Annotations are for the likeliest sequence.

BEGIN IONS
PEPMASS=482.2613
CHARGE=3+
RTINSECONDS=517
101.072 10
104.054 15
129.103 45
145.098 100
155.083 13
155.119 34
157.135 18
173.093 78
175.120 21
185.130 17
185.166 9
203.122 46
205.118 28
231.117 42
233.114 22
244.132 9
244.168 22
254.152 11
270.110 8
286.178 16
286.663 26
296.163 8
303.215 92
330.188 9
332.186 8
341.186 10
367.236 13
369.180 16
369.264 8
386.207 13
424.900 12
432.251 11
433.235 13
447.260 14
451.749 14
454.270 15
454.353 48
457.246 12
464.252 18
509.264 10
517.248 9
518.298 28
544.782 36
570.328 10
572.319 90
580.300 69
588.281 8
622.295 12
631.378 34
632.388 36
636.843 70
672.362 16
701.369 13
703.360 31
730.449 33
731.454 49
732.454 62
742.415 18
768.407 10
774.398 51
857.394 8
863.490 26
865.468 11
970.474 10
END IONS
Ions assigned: {"175.120": "y1", "303.215": "y2", "572.319": "y5", "286.663": "y5²⁺", "703.360": "y6", "774.398": "y7", "451.749": "y8²⁺", "509.264": "y9²⁺", "544.782": "y10²⁺", "580.300": "y11²⁺", "636.843": "y12²⁺", "424.900": "y12³⁺", "672.362": "y13²⁺", "173.093": "b2", "286.178": "b3", "742.415": "b8", "155.083": "b2-H2O", "145.098": "a2", "157.135": "internal AL-CO", "185.130": "internal AL", "244.132": "internal DK", "270.110": "internal PGD", "386.207": "internal AADK", "104.054": "imm(M)"}
Proposed sequence: TALAADKAMPGDKR (prob. 99%)
PTMs: none; Share of listed intensity explained: 50%; Cleavages seen: 11 of 13; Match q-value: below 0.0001; Protein match: Uncharacterized protein (C3Y92_07960, A0A4P6HPR6); Order not fixed by the main ion series: P10-D12
Probably mixed in: VMVIAGKDK, charge 2, m/z 480.78; its peaks: b2 231.117, b3 330.188, y4 447.260, y5 518.298, y6 631.378, y7 730.449

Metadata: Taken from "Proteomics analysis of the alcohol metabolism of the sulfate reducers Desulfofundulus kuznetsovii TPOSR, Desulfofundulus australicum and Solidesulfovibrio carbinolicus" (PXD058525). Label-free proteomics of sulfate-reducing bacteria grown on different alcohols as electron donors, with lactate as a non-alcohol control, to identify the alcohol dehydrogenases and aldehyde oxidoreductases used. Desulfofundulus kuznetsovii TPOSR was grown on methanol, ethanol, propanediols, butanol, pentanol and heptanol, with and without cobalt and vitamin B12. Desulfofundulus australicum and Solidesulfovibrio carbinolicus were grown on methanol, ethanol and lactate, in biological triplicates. Digestion was done with trypsin. Fragmentation was carried out by HCD, with Orbitrap Exploris 480 as the instrument.